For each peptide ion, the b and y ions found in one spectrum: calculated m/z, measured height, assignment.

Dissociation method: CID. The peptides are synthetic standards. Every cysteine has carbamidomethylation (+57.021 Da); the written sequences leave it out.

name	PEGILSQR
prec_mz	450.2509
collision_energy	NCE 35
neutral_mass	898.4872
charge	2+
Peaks
673.399: I = 999 [y6]
503.294: I = 589 [y4]
227.103: I = 300 [b2]
390.210: I = 240 [y3]
397.208: I = 210 [b4]
802.442: I = 200 [y7]
284.124: I = 110 [b3]
510.292: I = 70 [b5]
616.378: I = 60 [y5]
303.178: I = 30 [y2]
175.119: I = 20 [y1]
597.324: I = 10 [b6]

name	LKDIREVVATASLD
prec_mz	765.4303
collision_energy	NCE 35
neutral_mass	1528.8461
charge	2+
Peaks
698.912: I = 999 [b13^2]
642.370: I = 589 [b12^2]
953.578: I = 480 [b8]
1024.615: I = 330 [b9]
676.351: I = 310 [y7]
598.854: I = 290 [b11^2]
854.509: I = 230 [b7]
1125.663: I = 170 [b10]
1173.647: I = 160 [y11]
708.888: I = 150 [y13^2]
1196.700: I = 140 [b11]
577.283: I = 110 [y6]
755.441: I = 110 [b6]
563.335: I = 100 [b10^2]
506.246: I = 90 [y5]
512.811: I = 70 [b9^2]
1288.674: I = 70 [y12]
357.213: I = 60 [b3]
405.198: I = 40 [y4]
626.398: I = 40 [b5]
1060.563: I = 40 [y10]
242.186: I = 30 [b2]
247.129: I = 30 [y2]
334.161: I = 30 [y3]
644.841: I = 30 [y12^2]
904.462: I = 30 [y9]
1283.732: I = 30 [b12]
427.758: I = 20 [b7^2]
587.327: I = 20 [y11^2]
775.420: I = 20 [y8]
470.297: I = 10 [b4]
477.293: I = 10 [b8^2]

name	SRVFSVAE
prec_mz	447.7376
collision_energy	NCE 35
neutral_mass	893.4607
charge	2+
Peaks
747.415: I = 999 [b7]
676.378: I = 829 [b6]
219.098: I = 490 [y2]
148.060: I = 380 [y1]
374.211: I = 300 [b7^2]
490.277: I = 170 [b4]
405.198: I = 130 [y4]
577.309: I = 80 [b5]
318.166: I = 50 [y3]
343.209: I = 40 [b3]
651.335: I = 40 [y6]
244.140: I = 30 [b2]
552.266: I = 30 [y5]
338.692: I = 10 [b6^2]

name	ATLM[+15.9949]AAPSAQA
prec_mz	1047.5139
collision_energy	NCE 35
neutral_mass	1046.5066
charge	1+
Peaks
473.235: I = 999 [y5]
958.466: I = 809 [b10]
830.408: I = 579 [b9]
575.286: I = 220 [b6]
544.273: I = 170 [y6]
875.429: I = 110 [y9]
759.371: I = 100 [b8]
762.345: I = 100 [y8]
615.310: I = 70 [y7]
433.212: I = 10 [b4]
504.249: I = 10 [b5]

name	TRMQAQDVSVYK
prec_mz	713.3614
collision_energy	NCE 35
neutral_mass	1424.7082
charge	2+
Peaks
1116.547: I = 999 [b10]
831.378: I = 989 [b7]
595.345: I = 689 [y5]
310.176: I = 360 [y2]
1279.610: I = 320 [b11]
930.446: I = 250 [b8]
1017.478: I = 180 [b9]
496.277: I = 170 [y4]
409.245: I = 80 [y3]
1168.567: I = 80 [y10]
909.468: I = 60 [y8]
588.292: I = 50 [b5]
465.727: I = 40 [b8^2]
517.255: I = 40 [b4]
716.351: I = 40 [b6]
509.243: I = 30 [b9^2]
558.777: I = 30 [b10^2]
838.430: I = 30 [y7]
1037.526: I = 30 [y9]
258.156: I = 20 [b2]
416.193: I = 20 [b7^2]
584.787: I = 20 [y10^2]
640.309: I = 20 [b11^2]
662.838: I = 20 [y11^2]
389.197: I = 10 [b3]
455.237: I = 10 [y8^2]

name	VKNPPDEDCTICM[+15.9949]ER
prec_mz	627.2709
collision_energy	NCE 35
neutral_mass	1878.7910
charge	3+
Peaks
611.228: I = 999 [y4]
769.800: I = 679 [y12^2]
826.821: I = 420 [y13^2]
724.312: I = 370 [y5]
825.359: I = 260 [y6]
721.273: I = 200 [y11^2]
493.199: I = 150 [y7^2]
578.751: I = 140 [b10^2]
615.233: I = 140 [y9^2]
451.197: I = 130 [y3]
342.214: I = 120 [b3]
528.227: I = 120 [b9^2]
228.171: I = 110 [b2]
362.659: I = 100 [y5^2]
448.211: I = 100 [b8^2]
895.416: I = 100 [b8]
715.308: I = 90 [b12^2]
651.346: I = 80 [b6]
853.347: I = 80 [b14^2]
439.266: I = 70 [b4]
550.712: I = 70 [y8^2]
780.389: I = 70 [b7]
413.183: I = 60 [y6^2]
1156.494: I = 60 [b10]
304.162: I = 50 [y2]
1055.446: I = 50 [b9]
306.117: I = 40 [y4^2]
635.293: I = 40 [b11^2]
788.826: I = 40 [b13^2]
890.869: I = 40 [y14^2]
985.390: I = 40 [y7]
536.319: I = 30 [b5]
672.747: I = 30 [y10^2]
1269.578: I = 30 [b11]
226.102: I = 20 [y3^2]
326.177: I = 10 [b6^2]
1100.417: I = 10 [y8]

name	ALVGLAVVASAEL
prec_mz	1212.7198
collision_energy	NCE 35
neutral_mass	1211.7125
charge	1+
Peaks
1081.625: I = 999 [b12]
794.513: I = 380 [b9]
723.476: I = 240 [b8]
952.583: I = 220 [b11]
881.545: I = 210 [b10]
624.408: I = 150 [b7]
525.340: I = 40 [b6]
929.530: I = 20 [y10]
688.388: I = 10 [y7]